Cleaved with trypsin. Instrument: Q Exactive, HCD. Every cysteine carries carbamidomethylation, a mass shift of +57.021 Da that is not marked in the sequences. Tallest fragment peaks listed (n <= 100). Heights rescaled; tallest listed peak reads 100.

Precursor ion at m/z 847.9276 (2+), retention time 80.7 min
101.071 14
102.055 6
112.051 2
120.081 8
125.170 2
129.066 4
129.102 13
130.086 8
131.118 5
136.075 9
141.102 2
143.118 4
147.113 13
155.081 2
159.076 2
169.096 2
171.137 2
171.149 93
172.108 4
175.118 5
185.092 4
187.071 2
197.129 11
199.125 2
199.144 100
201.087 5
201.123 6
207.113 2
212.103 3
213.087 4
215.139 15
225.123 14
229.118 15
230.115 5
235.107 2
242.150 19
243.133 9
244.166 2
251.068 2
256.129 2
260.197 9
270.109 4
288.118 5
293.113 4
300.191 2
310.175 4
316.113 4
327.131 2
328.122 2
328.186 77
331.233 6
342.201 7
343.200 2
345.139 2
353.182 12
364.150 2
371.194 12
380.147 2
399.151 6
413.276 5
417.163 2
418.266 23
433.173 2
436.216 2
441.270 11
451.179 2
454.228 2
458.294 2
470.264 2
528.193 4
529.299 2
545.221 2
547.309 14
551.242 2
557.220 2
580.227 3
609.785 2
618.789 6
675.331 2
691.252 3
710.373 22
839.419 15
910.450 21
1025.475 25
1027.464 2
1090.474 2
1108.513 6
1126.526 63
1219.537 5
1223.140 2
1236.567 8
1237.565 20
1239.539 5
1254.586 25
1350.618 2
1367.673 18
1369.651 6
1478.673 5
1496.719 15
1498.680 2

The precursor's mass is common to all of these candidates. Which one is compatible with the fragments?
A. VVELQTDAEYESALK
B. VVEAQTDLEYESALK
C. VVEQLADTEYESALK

Candidate A. A count of matched b and y ions gives 16 for A, 11 for B and 12 for C.

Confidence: 0.99
Ions assigned: 101.071 immonium Q, 102.055 immonium E, 129.102 y1-H2O, 130.086 y1-NH3, 136.075 immonium Y, 147.113 y1, 159.076 SA internal, 171.149 a2, 187.071 DA internal, 199.144 b2, 201.087 AE internal, 201.123 VE-CO internal, 212.103 QT-H2O internal, 215.139 EL-CO internal, 225.123 EL-H2O internal, 229.118 VE internal, 230.115 QT internal, 242.150 LQ internal, 243.133 EL internal, 260.197 y2, 270.109 TDA-H2O internal, 288.118 TDA internal, 293.113 EY internal, 300.191 a3, 310.175 b3-H2O, 316.113 DAE internal, 327.131 QTD-H2O internal, 328.186 b3, 331.233 y3, 342.201 VEL internal, 343.200 LQT internal, 345.139 QTD internal, 353.182 ELQ-H2O internal, 364.150 AEY internal, 371.194 ELQ internal, 380.147 YES internal, 413.276 a4, 417.163 TDAE internal, 418.266 y4, 441.270 b4, 470.264 VELQ internal, 529.299 y5-H2O, 547.309 y5, 618.789 y11-H2O^2, 675.331 y12-H2O^2, 710.373 y6, 839.419 y7, 910.450 y8, 1025.475 y9, 1108.513 y10-H2O, 1126.526 y10, 1236.567 y11-H2O, 1237.565 y11-NH3, 1254.586 y11, 1367.673 y12, 1496.719 y13